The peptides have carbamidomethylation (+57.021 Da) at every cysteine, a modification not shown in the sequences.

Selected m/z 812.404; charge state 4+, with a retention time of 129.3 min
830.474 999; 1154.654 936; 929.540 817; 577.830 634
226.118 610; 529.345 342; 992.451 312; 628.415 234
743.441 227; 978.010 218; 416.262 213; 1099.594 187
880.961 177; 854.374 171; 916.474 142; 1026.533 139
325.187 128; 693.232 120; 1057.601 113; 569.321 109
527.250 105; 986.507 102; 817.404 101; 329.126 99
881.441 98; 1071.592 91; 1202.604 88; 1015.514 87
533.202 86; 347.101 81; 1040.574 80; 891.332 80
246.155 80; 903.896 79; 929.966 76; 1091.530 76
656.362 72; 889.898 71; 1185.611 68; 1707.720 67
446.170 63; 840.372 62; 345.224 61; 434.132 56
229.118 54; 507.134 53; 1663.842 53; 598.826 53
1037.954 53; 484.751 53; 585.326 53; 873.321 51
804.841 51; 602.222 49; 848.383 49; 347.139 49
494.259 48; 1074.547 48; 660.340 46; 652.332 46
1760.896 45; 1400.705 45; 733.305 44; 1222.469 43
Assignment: VSCADCPTPYAKDLEVASQPQVSDVLAVAR
Posterior probability: 99%
PTMs: only the fixed ones; Intensity explained: 70%; From protein: Pyruvate dehydrogenase E1 component subunit beta (C3747_20g79, A0A2V2XA32); Protein positions: 314-343
Labelled peaks: 830.474 is y8; 1154.654 is y11; 929.540 is y9; 577.830 is y11(2+); 226.118 is QP internal; 529.345 is y5; 628.415 is y6; 743.441 is y7; 416.262 is y4; 854.374 is b15(2+); 325.187 is PQV internal; 693.232 is b6; 1057.601 is y10; 569.321 is y11-NH3(2+); 527.250 is PQVSD internal; 329.126 is b3-H2O; 533.202 is b5; 347.101 is CAD internal; 1040.574 is y10-NH3; 891.332 is b8; 246.155 is y2; 903.896 is b16(2+); 1707.720 is b15; 345.224 is y3; 434.132 is SCAD internal; 229.118 is DL internal; 507.134 is CADC internal; 1037.954 is b19-H2O(2+); 873.321 is b8-H2O; 347.139 is b3; 733.305 is b13(2+)
Likely interfering peptide: AVVELCASRIPPPPPPVFTKVPEEAYMPR, 4+, precursor 812.68. Ions: 986.507 is b9; 992.451 is y8; 1099.594 is b10; 1663.842 is y14; 1760.896 is y15

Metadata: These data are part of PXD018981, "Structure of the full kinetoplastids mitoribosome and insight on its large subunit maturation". Species listed for the study: Leishmania tarentolae and Trypanosoma cruzi cruzi. Protein cleavage by trypsin. These spectra were measured on Q Exactive.